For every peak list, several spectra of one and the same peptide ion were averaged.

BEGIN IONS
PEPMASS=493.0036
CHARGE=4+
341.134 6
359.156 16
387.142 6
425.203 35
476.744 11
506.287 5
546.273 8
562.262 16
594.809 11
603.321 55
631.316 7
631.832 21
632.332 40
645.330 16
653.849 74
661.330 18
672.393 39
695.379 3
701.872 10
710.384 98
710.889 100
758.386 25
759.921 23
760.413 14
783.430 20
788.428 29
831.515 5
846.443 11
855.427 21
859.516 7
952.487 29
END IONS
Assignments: 425.203 = y3, 562.262 = y4, 661.330 = y5, 758.386 = y6, 855.427 = y7, 952.487 = y8, 476.744 = y8 2+, 603.321 = y10 2+, 653.849 = y11 2+, 710.384 = y12 2+, 759.921 = y13 2+, 788.428 = y14 2+, 546.273 = y9-NH3 2+, 594.809 = y10-NH3 2+, 645.330 = y11-NH3 2+, 701.872 = y12-NH3 2+, 387.142 = internal DN(+0.98)GV, 710.889 = y12 2+ iso1, 760.413 = y13 2+ iso1
Leading candidate: YDN(+0.98)GVITPRPPPVHYSR
Est. probability: 99%
Modifications: deamidation on N3 | Share of listed intensity explained: 77%

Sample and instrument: This one is from Zea mays. Fragmentation was carried out by CID.